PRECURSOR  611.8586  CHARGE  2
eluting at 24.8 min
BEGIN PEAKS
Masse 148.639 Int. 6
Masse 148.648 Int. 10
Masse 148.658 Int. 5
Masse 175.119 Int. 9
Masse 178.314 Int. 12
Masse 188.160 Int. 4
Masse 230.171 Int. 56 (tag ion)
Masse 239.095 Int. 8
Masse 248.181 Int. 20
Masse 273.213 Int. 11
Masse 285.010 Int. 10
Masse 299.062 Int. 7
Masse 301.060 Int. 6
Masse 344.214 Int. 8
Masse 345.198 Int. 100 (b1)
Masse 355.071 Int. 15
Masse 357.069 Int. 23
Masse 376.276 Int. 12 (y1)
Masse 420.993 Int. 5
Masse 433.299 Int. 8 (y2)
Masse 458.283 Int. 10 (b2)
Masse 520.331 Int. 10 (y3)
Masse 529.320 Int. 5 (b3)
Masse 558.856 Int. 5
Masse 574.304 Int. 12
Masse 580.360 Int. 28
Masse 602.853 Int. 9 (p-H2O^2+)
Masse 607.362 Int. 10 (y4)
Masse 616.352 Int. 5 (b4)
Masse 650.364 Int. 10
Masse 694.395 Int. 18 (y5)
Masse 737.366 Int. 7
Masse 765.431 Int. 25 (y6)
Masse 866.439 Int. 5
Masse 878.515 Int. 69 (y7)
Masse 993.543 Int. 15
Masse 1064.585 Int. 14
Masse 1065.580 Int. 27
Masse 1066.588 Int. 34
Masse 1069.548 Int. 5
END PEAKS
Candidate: (tmt)-N(deam)IASSSGK(tmt)
Confidence: almost certain
Could also be: none
Elemental formula: C46[13C]8H93N11[15N]2O18 | Calculated mass: 1221.6971 Da | Explained intensity: 51%

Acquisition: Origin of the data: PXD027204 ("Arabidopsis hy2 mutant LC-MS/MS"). This one is from Arabidopsis thaliana. Sample details: strain: Col-4; material: seedlings; genotype: wild type; medium: half-strength Murashige and Skoog, 1% sucrose, agar; fraction: 5. enzyme=trypsin. Instrument used: Orbitrap Fusion Lumos. Fragmentation used: HCD.